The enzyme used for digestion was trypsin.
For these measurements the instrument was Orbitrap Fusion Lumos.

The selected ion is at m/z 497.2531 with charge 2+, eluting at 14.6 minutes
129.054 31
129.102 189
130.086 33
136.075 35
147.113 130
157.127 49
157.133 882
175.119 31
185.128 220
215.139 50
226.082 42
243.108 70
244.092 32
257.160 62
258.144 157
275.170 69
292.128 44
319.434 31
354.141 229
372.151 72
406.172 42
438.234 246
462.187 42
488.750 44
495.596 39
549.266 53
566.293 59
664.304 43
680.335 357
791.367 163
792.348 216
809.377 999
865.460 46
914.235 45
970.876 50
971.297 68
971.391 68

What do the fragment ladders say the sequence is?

The precursor m/z of 497.2531 at charge 2+ translates to a neutral mass of 992.492 Da.

y fragments, read from the C-terminus, starting with one water and one proton (19.018):
y1 147.113: +128.095 = K
y2 275.170: +128.057 = Q
y3 438.234: +163.064 = Y
y4 566.293: +128.059 = Q
y5 680.335: +114.042 = N
y6 809.377: +129.042 = E
From the final y ion to the whole peptide (MH+): 184.12 = a mass that would fit A + L/I

Putting the steps together: (184.12 Da)ENQYQK. This is not a full sequence.

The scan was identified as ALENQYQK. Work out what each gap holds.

The gap of 184.12 is AL, calculated 184.121.
The peptide's calculated mass is 992.493 Da.

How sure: secure, 99%
What each peak is: 809.377 [y6]; 157.133 [a2]; 680.335 [y5]; 438.234 [y3]; 354.141 [internal ENQ-H2O]; 185.128 [b2]; 792.348 [y6-NH3]; 129.102 [y1-H2O]; 791.367 [y6-H2O]; 258.144 [y2-NH3]; 147.113 [y1]; 372.151 [internal ENQ]; 243.108 [internal NQ]; 275.170 [y2]; 257.160 [y2-H2O]; 566.293 [y4]; 549.266 [y4-NH3]; 292.128 [internal QY]; 226.082 [internal EN-H2O]; 406.172 [internal NQY]; 136.075 [imm. Y]; 130.086 [y1-NH3]; 244.092 [internal EN]